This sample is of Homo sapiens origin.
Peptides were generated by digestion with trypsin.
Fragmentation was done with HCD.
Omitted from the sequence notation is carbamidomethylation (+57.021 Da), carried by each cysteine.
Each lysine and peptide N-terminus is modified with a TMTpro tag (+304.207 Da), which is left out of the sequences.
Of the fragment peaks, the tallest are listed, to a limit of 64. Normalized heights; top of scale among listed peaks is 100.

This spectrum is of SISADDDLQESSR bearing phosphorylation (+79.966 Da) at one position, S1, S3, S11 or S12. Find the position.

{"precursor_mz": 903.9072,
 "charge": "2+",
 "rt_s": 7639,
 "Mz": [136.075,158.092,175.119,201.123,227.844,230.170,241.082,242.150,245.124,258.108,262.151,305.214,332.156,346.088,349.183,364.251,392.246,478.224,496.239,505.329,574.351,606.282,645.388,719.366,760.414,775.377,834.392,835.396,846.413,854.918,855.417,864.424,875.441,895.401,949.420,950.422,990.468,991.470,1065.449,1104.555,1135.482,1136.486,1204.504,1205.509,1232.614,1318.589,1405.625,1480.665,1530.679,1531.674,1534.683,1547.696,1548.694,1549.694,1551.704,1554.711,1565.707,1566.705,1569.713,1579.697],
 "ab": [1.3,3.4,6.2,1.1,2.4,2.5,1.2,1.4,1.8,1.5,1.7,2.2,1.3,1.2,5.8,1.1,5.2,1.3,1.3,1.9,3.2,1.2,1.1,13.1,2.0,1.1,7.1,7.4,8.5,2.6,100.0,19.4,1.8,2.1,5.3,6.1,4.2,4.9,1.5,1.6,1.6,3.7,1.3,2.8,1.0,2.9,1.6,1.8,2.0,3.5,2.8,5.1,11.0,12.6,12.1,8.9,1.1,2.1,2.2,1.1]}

SIS(ph)ADDDLQESSR, modified at S3. On the basis of b_1+ at 392.246 and b_2+ at 505.329, the site that fits is S3, not S1. Ion evidence (y_3+ at 349.183, y_6+ at 719.366 and y_7+ at 834.392) fits S3, not S11. S3 accounts for y_3+ at 349.183, y_6+ at 719.366 and y_7+ at 834.392, which S12 cannot do.

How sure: 99%
Annotation: 158.092 (y_1-NH3+); 175.119 (y_1+); 245.124 (y_2-NH3+); 262.151 (y_2+); 305.214 (intact tag); 332.156 (y_3-NH3+); 346.088 (int(DDD)); 349.183 (y_3+); 364.251 (a_1+); 392.246 (b_1+); 478.224 (y_4+); 505.329 (b_2+); 574.351 (b_3-H3PO4+); 606.282 (y_5+); 645.388 (b_4-H3PO4+); 719.366 (y_6+); 760.414 (b_5-H3PO4+); 834.392 (y_7+); 835.396 (y_7+ iso1); 854.918 (precursor-H3PO4++); 875.441 (b_6-H3PO4+); 949.420 (y_8+); 950.422 (y_8+ iso1); 990.468 (b_7-H3PO4+); 991.470 (b_7-H3PO4+ iso1); 1135.482 (y_10+); 1204.504 (y_11-H3PO4+)